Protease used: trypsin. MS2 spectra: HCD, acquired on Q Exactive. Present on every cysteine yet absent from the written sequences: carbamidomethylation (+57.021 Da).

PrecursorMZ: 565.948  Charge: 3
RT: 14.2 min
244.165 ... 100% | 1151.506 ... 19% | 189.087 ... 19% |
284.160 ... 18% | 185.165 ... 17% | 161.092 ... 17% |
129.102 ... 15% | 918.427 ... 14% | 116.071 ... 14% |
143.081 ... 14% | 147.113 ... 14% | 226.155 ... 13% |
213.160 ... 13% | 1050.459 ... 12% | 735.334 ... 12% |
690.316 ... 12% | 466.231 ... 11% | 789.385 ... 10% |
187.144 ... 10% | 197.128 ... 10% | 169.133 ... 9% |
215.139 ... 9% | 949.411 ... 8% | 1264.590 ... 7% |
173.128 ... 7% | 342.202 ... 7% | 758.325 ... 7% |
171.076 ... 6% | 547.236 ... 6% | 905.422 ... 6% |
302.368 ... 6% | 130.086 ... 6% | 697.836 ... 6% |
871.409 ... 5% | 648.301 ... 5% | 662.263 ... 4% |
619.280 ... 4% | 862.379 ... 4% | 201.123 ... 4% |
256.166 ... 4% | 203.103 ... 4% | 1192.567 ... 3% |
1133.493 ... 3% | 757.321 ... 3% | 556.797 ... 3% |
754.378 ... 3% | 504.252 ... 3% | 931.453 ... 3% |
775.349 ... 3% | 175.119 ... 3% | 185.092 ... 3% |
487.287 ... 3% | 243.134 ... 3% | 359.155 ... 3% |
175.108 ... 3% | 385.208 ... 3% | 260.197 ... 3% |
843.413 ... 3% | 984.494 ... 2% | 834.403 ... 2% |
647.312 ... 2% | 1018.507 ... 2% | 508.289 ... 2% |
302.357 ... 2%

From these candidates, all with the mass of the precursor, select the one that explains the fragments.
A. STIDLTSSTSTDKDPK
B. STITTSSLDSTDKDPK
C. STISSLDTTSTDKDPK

STITTSSLDSTDKDPK, candidate B. Matched b and y ions per candidate: 6 for A, 10 for B and 6 for C.

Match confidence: 0.99
Peak labels:
244.165: y2
189.087: b2
284.160: b3-H2O
161.092: a2
129.102: y1-H2O
147.113: y1
226.155: y2-H2O
171.076: b2-H2O
905.422: y8
130.086: y1-NH3
697.836: y13++
1192.567: y11
754.378: y14++
487.287: y4
359.155: int(DKD)
385.208: b4-H2O
647.312: y12++
1018.507: y9